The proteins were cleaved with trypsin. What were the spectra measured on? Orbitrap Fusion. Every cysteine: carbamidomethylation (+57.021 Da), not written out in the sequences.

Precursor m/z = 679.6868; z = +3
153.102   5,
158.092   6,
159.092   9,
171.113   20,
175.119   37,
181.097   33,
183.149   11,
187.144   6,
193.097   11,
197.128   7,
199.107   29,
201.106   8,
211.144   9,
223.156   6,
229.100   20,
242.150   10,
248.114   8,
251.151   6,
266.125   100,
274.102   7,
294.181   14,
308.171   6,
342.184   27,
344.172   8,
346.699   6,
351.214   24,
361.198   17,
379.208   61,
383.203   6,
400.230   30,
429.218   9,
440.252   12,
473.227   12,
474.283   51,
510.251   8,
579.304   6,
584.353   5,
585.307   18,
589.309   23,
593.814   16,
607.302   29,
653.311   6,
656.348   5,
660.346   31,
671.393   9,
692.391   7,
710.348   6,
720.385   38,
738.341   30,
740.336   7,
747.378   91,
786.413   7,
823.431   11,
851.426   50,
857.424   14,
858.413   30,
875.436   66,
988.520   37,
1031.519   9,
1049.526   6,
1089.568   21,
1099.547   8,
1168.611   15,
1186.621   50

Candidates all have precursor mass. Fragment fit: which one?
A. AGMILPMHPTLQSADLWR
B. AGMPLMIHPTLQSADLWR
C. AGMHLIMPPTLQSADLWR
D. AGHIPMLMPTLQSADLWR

Candidate D.

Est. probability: 99%
Labelled peaks: 266.125 = b3; 747.378 = y6; 875.436 = y7; 379.208 = b4; 474.283 = y3; 1186.621 = y10; 851.426 = b8; 720.385 = b7; 988.520 = y8; 175.119 = y1; 181.097 = internal PT-H2O; 660.346 = y5; 858.413 = y7-NH3; 607.302 = b6; 199.107 = internal PT; 342.184 = internal IPM; 351.214 = a4; 589.309 = y4; 1089.568 = y9; 171.113 = internal PT-CO; 229.100 = internal PM; 361.198 = y2; 593.814 = y10++; 1168.611 = y10-H2O; 857.424 = y7-H2O; 473.227 = internal PMLM; 440.252 = internal PTLQ; 183.149 = internal IP-CO; 823.431 = a8; 242.150 = internal LQ; 159.092 = imm W; 1031.519 = b10-H2O; 429.218 = y7-H2O++; 211.144 = internal IP; 344.172 = y2-NH3; 201.106 = internal PM-CO; 248.114 = b3-H2O; 692.391 = a7; 274.102 = internal SAD; 1049.526 = b10; 251.151 = internal HI; 223.156 = internal HI-CO; 308.171 = internal GHI; 579.304 = a6; 158.092 = y1-NH3